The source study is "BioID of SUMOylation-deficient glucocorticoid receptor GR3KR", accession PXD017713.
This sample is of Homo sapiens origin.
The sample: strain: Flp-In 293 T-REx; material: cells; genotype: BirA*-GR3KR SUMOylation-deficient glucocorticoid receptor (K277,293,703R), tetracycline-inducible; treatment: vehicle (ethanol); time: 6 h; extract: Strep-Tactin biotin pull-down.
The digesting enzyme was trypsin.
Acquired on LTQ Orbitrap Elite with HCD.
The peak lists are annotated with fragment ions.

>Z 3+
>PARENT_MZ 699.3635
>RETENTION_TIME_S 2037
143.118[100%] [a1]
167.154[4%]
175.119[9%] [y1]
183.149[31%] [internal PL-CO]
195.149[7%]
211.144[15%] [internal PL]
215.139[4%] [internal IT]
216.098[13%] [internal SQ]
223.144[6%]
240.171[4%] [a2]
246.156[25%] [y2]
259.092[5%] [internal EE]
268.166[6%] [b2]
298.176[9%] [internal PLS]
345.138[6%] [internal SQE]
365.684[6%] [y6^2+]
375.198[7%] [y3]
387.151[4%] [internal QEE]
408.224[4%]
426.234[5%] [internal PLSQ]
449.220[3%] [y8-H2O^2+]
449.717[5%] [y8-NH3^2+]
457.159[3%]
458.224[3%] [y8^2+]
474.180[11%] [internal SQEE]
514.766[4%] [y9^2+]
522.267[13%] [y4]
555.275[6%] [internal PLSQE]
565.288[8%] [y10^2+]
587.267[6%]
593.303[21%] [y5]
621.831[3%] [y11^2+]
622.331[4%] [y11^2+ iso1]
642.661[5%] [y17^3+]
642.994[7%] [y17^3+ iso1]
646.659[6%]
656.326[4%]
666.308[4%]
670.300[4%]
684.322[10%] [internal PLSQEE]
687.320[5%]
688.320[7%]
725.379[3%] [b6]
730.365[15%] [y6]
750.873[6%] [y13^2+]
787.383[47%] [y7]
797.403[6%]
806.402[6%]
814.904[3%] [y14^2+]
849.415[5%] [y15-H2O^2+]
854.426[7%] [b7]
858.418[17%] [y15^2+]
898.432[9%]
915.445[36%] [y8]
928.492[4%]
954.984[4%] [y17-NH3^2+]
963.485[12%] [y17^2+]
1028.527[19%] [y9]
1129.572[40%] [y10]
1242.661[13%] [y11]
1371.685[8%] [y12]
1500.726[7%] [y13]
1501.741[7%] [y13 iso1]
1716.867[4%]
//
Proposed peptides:
1. [Carbamidomethyl]-IPLSQEEITLQGHAFEAR [probable]
Precursor error: -0.5 ppm; Bond coverage: 17 of 17; Protein: Methylcrotonoyl-CoA carboxylase subunit alpha, mitochondrial (MCCC1, Q96RQ3); Location: 368-385; Taxon: Homo sapiens